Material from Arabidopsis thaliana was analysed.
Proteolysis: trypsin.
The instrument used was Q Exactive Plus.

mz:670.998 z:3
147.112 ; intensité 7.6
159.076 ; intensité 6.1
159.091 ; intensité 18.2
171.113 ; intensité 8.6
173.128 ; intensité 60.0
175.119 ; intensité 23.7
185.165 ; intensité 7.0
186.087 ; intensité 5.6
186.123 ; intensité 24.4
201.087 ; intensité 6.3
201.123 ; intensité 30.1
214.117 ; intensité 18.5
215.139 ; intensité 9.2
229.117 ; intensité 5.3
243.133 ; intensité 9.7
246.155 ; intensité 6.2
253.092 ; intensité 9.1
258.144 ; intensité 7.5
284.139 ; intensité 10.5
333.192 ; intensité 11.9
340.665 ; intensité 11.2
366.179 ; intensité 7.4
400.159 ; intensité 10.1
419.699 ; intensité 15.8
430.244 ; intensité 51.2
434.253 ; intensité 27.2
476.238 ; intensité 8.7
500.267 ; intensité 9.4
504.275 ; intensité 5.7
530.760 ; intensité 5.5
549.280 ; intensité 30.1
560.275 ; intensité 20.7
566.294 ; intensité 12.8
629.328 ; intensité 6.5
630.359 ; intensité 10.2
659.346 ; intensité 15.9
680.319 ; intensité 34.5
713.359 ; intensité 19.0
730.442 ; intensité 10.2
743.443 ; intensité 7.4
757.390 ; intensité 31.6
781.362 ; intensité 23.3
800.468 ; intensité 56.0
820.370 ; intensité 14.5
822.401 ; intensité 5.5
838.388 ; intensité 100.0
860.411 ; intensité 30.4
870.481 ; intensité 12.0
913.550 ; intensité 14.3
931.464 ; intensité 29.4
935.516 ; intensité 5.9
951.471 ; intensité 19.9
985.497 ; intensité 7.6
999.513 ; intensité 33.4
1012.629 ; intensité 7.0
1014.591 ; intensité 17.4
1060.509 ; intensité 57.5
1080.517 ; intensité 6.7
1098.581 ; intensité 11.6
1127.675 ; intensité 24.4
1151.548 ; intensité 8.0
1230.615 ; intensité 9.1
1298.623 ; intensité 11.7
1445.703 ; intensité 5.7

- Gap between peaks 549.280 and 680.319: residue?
  The step is 131.039; methionine (M) has residue mass 131.040 and matches it.

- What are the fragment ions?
  - 838.388: y7
- 173.128: a2
- 1060.509: b9
- 680.319: y5
- 549.280: y4
- 201.123: b2
- 931.464: b8
- 434.253: y3
- 175.119: y1
- 781.362: y6
- 951.471: y8
- 713.359: b6
- 419.699: y7 2+
- 820.370: y7-H2O
- 566.294: b5
- 1298.623: y11
- 340.665: y5 2+
- 400.159: internal DHF
- 243.133: internal EL
- 215.139: internal EL-CO
- 253.092: internal DH
- 1230.615: b11
- 476.238: y8 2+
- 171.113: internal LG
- 1151.548: y10
- 366.179: internal LDH
- 1080.517: y9
- 201.087: internal AE
- 159.076: internal GT
- 1445.703: y12
- 530.760: b9 2+
- 229.117: internal LD

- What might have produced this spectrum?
  SLLDHFFAELGTMDMKR
Certainty: 0.99
Next best: none

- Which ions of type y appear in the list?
  y1, y3, y4, y5, y6, y7, y8, y9, y10, y11 and y12.

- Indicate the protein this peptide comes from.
  Phragmoplastin DRP1A (DRP1A, P42697), residues 555 to 571; the same sequence is also encoded elsewhere (other genes: 1).

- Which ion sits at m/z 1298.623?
  m/z 1298.623 is identified as y11, representing the last 11 residues (FAELGTMDMKR), charge 1+.